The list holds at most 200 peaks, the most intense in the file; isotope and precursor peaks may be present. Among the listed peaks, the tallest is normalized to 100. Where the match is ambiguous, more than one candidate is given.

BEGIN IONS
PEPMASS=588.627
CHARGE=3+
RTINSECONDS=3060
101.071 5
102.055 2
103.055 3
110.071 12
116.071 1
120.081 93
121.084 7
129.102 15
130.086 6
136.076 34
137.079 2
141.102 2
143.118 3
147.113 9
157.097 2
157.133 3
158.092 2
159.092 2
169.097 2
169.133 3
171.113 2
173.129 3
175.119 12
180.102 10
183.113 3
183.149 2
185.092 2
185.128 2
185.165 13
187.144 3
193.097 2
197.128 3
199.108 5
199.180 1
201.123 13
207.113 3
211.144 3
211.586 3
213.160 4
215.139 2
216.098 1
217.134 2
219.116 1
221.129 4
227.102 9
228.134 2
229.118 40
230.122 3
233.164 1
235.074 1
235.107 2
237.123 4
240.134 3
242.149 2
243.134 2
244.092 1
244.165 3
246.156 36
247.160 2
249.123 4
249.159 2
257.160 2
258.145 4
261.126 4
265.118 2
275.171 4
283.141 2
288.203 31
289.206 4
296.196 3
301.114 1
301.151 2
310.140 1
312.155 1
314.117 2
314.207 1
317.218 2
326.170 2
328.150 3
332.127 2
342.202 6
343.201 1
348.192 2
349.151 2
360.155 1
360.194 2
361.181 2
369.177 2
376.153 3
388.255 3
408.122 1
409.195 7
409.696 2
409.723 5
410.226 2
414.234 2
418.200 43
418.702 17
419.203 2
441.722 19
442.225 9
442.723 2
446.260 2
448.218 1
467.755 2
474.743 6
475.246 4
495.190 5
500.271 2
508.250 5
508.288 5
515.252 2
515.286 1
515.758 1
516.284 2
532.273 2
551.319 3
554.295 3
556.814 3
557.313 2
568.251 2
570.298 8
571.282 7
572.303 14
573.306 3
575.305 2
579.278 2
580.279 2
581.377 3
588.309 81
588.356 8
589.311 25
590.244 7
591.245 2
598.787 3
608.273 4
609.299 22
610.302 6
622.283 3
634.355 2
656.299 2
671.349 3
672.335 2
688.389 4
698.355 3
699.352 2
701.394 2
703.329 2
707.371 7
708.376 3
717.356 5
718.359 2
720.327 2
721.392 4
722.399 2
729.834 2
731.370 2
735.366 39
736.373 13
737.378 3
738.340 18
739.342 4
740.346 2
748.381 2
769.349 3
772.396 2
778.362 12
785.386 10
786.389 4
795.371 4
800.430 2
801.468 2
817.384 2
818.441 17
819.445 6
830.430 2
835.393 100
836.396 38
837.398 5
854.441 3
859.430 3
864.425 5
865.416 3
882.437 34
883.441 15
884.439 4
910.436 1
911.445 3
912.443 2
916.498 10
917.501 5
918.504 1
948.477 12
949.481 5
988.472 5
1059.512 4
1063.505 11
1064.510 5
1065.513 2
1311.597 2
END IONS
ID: KGDITGYFPSM(+15.99)YLQK - 99%
Modified residues: oxidation on M11; Formula: C81H122N18O24S; Monoisotopic mass: 1762.8600 Da; Bond coverage: 12 of 14; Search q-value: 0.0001; Species: Mus musculus; Neutral mass: 1762.859 Da
Peak annotations:
ion	m/z
y1+	147.113
y2+	275.171
y3+	388.255
y4+	551.319
y5+	698.355
y6+	785.386
y8++	515.252
b3+	301.151
b4+	414.234
b5+	515.286
b5++	258.145
b6+	572.303
b7+	735.366
b8+	882.437
b8++	441.722
y1-H2O+	129.102
y1-NH3+	130.086
y2-H2O+	257.160
y5-CH4SO+	634.355
y6-CH4SO+	721.392
y7-CH4SO+	818.441
b2-NH3+	169.097
b3-H2O+	283.141
b4-NH3++	199.108
b6-H2O+	554.295
b7-H2O+	717.356
b8-H2O+	864.425
b8-NH3+	865.416
a7+	707.371
a8+	854.441
int. PSM(+15.99)-H2O	314.117
int. PSM(+15.99)	332.127
int. PSM(+15.99)Y	495.190
int. PSM(+15.99)YL	608.273
immonium Q	101.071
immonium F	120.081
immonium Y	136.076
immonium F M+1	121.084
immonium Y M+1	137.079
b8++ M+1	442.225
b8++ M+2	442.723
y8++ M+1	515.758
b6+ M+1	573.306
y5+ M+1	699.352
a7+ M+1	708.376
b7-H2O+ M+1	718.359
y6-CH4SO+ M+1	722.399
b7+ M+1	736.373
b7+ M+2	737.378
y6+ M+1	786.389
y7-CH4SO+ M+1	819.445
b8+ M+1	883.441
b8+ M+2	884.439

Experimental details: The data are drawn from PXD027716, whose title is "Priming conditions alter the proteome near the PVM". The biological material was derived from Mus musculus. Sample conditions: strain: T. gondii ME49 expressing GFP and luciferase; material: bone marrow-derived dendritic cells; treatment: Toxoplasma gondii infection; time: 2 h post-infection. Digestion enzyme: trypsin. The instrument was Q Exactive HF, and the fragmentation method was HCD.